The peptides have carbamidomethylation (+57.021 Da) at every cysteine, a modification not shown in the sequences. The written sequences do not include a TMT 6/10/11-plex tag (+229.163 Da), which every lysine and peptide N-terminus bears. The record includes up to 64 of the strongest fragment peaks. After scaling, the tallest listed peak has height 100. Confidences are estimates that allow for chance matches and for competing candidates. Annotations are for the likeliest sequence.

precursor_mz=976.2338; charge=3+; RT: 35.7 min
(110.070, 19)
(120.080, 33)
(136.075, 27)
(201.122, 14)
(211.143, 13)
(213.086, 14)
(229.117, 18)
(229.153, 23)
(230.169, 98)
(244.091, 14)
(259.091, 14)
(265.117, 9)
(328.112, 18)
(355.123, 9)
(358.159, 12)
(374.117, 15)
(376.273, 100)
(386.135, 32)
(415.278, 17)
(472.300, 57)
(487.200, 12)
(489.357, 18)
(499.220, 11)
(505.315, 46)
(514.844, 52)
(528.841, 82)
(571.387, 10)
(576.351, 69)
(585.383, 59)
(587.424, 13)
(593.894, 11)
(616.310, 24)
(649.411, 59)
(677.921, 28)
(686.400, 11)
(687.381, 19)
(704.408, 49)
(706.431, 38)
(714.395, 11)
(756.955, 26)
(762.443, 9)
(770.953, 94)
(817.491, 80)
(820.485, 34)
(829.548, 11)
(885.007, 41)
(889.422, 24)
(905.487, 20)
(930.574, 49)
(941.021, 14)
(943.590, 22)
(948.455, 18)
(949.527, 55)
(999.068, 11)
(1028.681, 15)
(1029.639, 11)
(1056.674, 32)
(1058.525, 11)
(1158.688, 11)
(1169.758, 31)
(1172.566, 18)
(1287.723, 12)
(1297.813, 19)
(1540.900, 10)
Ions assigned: [(376.27, "y1 +K"), (505.32, "y2 +E"), (576.35, "y3 +A"), (704.41, "y4 +Q"), (817.49, "y5 +L"), (930.57, "y6 +I"), (1029.64, "y7 +V"), (1158.69, "y8 +E"), (1287.72, "y9 +E"), (587.42, "b1 +K"), (829.55, "b3 +LE"), (415.28, "b3²⁺"), (943.59, "b4 +N"), (472.30, "b4²⁺"), (1056.67, "b5 +L"), (528.84, "b5²⁺"), (1169.76, "b6 +L"), (585.38, "b6²⁺"), (1297.81, "b7 +Q"), (649.41, "b7²⁺"), (677.92, "b8²⁺ +G"), (706.43, "b9²⁺ +G"), (1540.90, "b10 +E"), (770.95, "b10²⁺"), (820.49, "b11²⁺ +V"), (885.01, "b12²⁺ +E"), (949.53, "b13²⁺ +E"), (999.07, "b14²⁺ +V"), (686.40, "y4-H2O"), (687.38, "y4-NH3"), (762.44, "b10-NH3²⁺"), (941.02, "b13-NH3²⁺"), (1028.68, "a5"), (201.12, "EV-CO internal"), (229.12, "EV internal"), (244.09, "EN internal"), (259.09, "EE internal"), (358.16, "EVE internal"), (487.20, "EVEE internal"), (230.17, "cleaved tag")]
Interpretation: KLENLLQGGEVEEVILQAEK
Estimated confidence: 99%
Also possible: none found
Mods: only the fixed ones
Chemical formula: C122[13C]12H227N28[15N]3O40
Calculated monoisotopic mass: 2925.6995 Da
Precursor mass error: -6.8 ppm
Bonds covered: 18 of 19
Neutral mass: 2925.680 Da

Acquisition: Proteins were proteolysed with trypsin. Fragmentation mode: HCD.